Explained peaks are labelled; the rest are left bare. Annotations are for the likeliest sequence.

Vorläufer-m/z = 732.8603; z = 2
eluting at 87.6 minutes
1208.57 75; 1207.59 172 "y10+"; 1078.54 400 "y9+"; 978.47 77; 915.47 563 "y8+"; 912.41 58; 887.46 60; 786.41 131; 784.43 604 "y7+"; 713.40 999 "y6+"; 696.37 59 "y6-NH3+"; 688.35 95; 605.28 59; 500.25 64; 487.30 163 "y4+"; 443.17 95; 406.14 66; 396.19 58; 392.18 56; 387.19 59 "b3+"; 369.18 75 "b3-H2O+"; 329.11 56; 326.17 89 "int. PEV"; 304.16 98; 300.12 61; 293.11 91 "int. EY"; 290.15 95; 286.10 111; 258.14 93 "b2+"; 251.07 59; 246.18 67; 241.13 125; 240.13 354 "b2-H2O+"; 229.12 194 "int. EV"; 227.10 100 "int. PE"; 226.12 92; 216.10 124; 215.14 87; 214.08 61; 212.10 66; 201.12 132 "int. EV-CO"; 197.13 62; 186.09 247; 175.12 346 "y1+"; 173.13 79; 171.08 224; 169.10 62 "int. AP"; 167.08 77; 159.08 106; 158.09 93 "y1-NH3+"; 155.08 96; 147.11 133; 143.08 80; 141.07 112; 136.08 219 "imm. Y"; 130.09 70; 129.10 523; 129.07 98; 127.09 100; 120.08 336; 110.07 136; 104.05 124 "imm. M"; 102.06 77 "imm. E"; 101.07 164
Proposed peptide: (carb)-TIEYMAPEVVNR
Est. probability: 99%
Formula: C63H101N17O21S
Precursor mass error: -1.2 ppm
Explained intensity: 52%
Protein's organism: Homo sapiens
Measured neutral mass: 1463.706 Da

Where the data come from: The sample derives from Homo sapiens. Recorded for this sample: material: colon mucosa biopsy; clinical group: rheumatoid arthritis, gastrointestinal healthy; method: label-free LC-MS/MS, Q Exactive Plus, positive DDA. Fragmentation was done with HCD.